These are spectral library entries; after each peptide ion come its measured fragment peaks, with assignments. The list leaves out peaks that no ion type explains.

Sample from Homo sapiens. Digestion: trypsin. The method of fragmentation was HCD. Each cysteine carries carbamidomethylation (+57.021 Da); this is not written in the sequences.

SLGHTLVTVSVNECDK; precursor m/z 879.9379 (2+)
'1364.674': 394 [y12]
'1263.618': 132 [y11]
'1150.537': 364 [y10]
'1051.482': 611 [y9]
'950.424': 126 [y8]
'890.506': 110 [b9-18]
'851.356': 719 [y7]
'764.324': 300 [y6]
'690.397': 88 [b7-18]
'665.256': 633 [y5]
'648.227': 78 [y5-17]
'609.339': 279 [b6]
'591.325': 455 [b6-18]
'551.214': 263 [y4]
'496.251': 409 [b5]
'478.243': 432 [b5-18]
'430.196': 79 [int(SVNE)]
'422.170': 650 [y3]
'395.203': 456 [b4]
'367.210': 597 [a4]
'301.149': 82 [int(SVN)]
'296.135': 342 [int(GHT)]
'278.124': 92 [int(GHT-18)]
'276.065': 101 [int(CD)]
'262.140': 155 [y2]
'244.095': 106 [int(NE)]
'239.114': 283 [int(HT)]
'215.140': 89 [int(TL)]
'195.088': 428 [int(GH)]
'173.128': 135 [a2]
'167.094': 453 [int(GH-28)]
'147.112': 163 [y1]
'133.043': 102 [immonium C(cam)]
'130.087': 345 [y1-17]
'129.103': 459 [y1-18]
'110.072': 1000 [immonium H]
P(correct): 99%

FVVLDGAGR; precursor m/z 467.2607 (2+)
'786.446': 35 [y8]
'687.379': 540 [y7]
'588.310': 355 [y6]
'475.226': 270 [y5]
'458.201': 39 [y5-17]
'360.199': 676 [y4]
'357.175': 25 [int(LDGA)]
'346.212': 38 [b3]
'343.171': 49 [y4-17]
'286.144': 26 [y6-17^2]
'247.144': 394 [b2]
'244.094': 37 [int(DGA)]
'232.141': 45 [y2]
'229.119': 22 [int(LD)]
'219.149': 840 [a2]
'215.115': 66 [y2-17]
'213.160': 45 [int(VL)]
'201.124': 32 [int(LD-28)]
'185.165': 103 [int(VL-28)]
'175.120': 191 [y1]
'158.092': 76 [y1-17]
'120.081': 1000 [immonium F]
'112.088': 38 [immonium R-17]
P(correct): 99%

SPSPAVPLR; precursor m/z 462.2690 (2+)
'739.447': 553 [y7]
'721.436': 48 [y7-18]
'652.415': 1000 [y6]
'635.392': 21 [y6-17]
'555.362': 391 [y5]
'484.325': 364 [y4]
'467.298': 12 [y4-17]
'418.754': 12 [y8^2]
'385.256': 528 [y3]
'370.229': 22 [y7^2]
'368.230': 162 [y3-17]
'367.245': 11 [y3-18]
'361.222': 33 [y7-18^2]
'355.197': 27 [int(SPAV)]
'326.712': 329 [y6^2]
'272.124': 133 [b3]
'268.165': 76 [int(PAV)]
'256.129': 92 [int(SPA)]
'254.114': 79 [b3-18]
'238.119': 202 [int(SPA-18)]
'211.145': 51 [int(PL)]
'185.092': 471 [b2]
'183.149': 29 [int(PL-28)]
'175.119': 159 [y1]
'169.097': 154 [int(PA)]
'167.082': 34 [b2-18]
'157.097': 435 [a2]
'141.103': 56 [int(PA-28)]
P(correct): 99%

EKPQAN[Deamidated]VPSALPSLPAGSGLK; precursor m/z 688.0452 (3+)
'1136.599': 64 [b11]
'1118.587': 31 [b11-18]
'1039.611': 25 [y11]
'1023.515': 201 [b10]
'1005.503': 74 [b10-18]
'995.521': 24 [a10]
'952.475': 39 [b9]
'934.464': 82 [b9-18]
'926.531': 858 [y10]
'908.524': 58 [y10-18]
'829.477': 204 [y9]
'768.389': 188 [b7]
'750.378': 125 [b7-18]
'742.445': 162 [y8]
'669.321': 62 [b6]
'652.300': 24 [b6-17]
'651.312': 37 [b6-18]
'629.362': 1000 [y7]
'611.351': 72 [y7-18]
'532.309': 74 [y6]
'511.252': 135 [int(PQAN[Deamidated]V)]
'483.256': 151 [b4]
'465.244': 44 [b4-18]
'463.770': 119 [y10^2]
'461.272': 138 [y5]
'455.262': 92 [a4]
'412.182': 146 [int(PQAN[Deamidated])]
'404.251': 59 [y4]
'370.172': 38 [int(PAGSG)]
'369.215': 42 [int(PSAL)]
'317.218': 45 [y3]
'313.151': 36 [int(PAGS)]
'298.175': 45 [int(LPS)]
'297.156': 49 [int(PQA)]
'280.166': 108 [int(LPS-18)]
'258.145': 35 [b2]
'256.129': 74 [int(PSA)]
'240.134': 61 [b2-18]
'238.119': 107 [int(PSA-18)]
'226.119': 87 [int(PQ)]
'185.092': 140 [int(PS)]
'167.082': 202 [int(PS-18)]
'157.097': 90 [int(PS-28)]
'147.113': 23 [y1]
P(correct): 98%